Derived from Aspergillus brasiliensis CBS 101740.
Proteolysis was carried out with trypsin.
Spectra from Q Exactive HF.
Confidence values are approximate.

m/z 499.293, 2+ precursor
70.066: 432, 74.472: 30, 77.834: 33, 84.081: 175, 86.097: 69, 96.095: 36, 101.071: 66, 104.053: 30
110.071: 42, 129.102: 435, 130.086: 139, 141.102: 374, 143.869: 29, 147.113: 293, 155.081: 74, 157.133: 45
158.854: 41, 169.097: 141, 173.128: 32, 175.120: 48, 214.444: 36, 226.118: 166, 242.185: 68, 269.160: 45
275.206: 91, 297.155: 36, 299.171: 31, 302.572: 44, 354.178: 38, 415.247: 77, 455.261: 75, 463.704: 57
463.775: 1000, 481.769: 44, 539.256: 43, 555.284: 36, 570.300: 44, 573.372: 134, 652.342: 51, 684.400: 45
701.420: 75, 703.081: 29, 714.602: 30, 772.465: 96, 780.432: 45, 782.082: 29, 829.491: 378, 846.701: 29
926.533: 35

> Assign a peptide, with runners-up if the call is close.
#1 APGAQGQLKK [0.99]

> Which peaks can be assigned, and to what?
imm P at 70.066 | imm K-NH3 at 84.081 | imm L/I at 86.097 | imm Q at 101.071 | y1-H2O at 129.102 | y1-NH3 at 130.086 | a2 at 141.102 | y1 at 147.113 | int(PG) at 155.081 | b2 at 169.097 | b3 at 226.118 | int(LK) at 242.185 | a4 at 269.160 | y2 at 275.206 | b4 at 297.155 | int(GQL) at 299.171 | int(PGAQ) at 354.178 | y8++ at 415.247 | y9-NH3++ at 455.261 | y9++ at 463.775 | int(PGAQGQ) at 539.256 | y5 at 573.372 | y6-NH3 at 684.400 | y6 at 701.420 | y7 at 772.465 | y8 at 829.491 | y9 at 926.533

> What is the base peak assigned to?
What appears at m/z 463.775 is y9++, namely the last 9 residues (PGAQGQLKK), charge 2+.

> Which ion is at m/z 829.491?
m/z 829.491 = y8; the last 8 residues (GAQGQLKK), charge 1+.

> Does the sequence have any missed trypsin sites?
1, C-terminal to K9.

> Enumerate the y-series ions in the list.
y1, y2, y5, y6, y7, y8 and y9.